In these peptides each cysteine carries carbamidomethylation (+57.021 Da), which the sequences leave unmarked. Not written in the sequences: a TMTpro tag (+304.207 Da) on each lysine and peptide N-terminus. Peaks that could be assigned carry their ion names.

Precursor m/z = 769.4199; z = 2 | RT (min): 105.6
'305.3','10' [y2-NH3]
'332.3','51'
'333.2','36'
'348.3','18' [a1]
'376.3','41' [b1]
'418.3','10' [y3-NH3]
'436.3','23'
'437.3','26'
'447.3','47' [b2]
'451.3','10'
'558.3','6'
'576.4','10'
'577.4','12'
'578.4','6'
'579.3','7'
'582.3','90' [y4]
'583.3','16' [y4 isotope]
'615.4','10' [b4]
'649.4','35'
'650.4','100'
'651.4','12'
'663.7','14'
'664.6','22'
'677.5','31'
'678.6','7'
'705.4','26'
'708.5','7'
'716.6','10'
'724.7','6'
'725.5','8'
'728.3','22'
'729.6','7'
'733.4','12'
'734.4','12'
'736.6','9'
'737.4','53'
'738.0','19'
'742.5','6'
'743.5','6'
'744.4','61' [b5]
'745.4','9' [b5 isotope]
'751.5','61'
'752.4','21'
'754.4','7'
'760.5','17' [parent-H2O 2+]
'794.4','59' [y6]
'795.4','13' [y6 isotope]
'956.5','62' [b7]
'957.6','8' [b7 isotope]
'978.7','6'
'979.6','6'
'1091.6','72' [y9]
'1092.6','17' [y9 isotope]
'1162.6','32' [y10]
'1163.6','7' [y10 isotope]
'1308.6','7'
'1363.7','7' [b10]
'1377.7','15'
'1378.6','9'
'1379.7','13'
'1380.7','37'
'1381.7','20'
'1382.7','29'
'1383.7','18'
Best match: AAPAEPDFIFR (high, 99%)
Formula: C66[13C]7H109N15[15N]2O19 | Share of listed intensity explained: 41% | Source protein: E3 ubiquitin-protein ligase RNF169 (RNF169, Q8NCN4) | Location: 162-172 | Organism: Homo sapiens | Measured neutral mass: 1536.825 Da

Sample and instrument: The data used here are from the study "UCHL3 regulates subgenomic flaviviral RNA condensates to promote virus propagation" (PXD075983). Sample from Homo sapiens. Recorded for this sample: strain: HEK293; material: streptavidin pulldown of cell lysate; extract: biotinylated proteins (BASU proximity labelling, streptavidin enrichment); mixed conditions: ZIKV sfRNA-BoxB or control RNA motif, Zika virus or mock infection. Proteolysis: trypsin. Peptides were fragmented with CID and the spectra were recorded on Q Exactive HF. Low-resolution MS/MS; allow 0.5 m/z on fragment masses.